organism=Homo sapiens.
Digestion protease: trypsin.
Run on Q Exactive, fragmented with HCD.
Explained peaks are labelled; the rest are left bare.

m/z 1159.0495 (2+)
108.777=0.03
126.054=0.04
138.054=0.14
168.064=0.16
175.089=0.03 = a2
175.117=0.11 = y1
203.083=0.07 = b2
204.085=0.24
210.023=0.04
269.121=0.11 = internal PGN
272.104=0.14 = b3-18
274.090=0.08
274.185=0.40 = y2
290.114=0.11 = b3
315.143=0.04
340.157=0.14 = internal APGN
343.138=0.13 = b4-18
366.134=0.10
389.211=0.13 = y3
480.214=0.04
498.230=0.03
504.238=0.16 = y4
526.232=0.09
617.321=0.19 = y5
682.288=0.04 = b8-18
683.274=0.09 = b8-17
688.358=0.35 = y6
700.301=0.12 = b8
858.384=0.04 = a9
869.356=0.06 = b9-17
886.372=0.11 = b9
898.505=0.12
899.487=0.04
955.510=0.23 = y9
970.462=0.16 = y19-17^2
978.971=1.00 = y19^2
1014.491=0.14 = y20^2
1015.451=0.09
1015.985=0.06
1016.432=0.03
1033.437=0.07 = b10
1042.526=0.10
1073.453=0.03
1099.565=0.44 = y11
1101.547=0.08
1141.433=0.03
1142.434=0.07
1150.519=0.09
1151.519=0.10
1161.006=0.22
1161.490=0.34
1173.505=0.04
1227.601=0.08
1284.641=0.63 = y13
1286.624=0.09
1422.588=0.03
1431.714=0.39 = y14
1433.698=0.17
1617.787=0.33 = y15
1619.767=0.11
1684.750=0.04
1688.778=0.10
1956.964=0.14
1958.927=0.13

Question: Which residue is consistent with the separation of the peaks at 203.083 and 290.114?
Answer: Gap: 87.031 | Match: serine (S) | Residue mass: 87.032

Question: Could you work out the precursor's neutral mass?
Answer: Take the m/z, subtract 1.00728, multiply what remains by 2, and you get 2316.084 Da.

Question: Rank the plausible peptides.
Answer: AMSAPGNAWFGQGSGPIALDDVR
Estimated confidence: 0.99

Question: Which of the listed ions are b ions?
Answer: b2, b3, b8, b9 and b10.

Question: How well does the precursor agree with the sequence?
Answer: m/z (calc) = 1159.0551; error = -4.9 ppm.

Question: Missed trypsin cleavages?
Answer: Missed cleavages: none.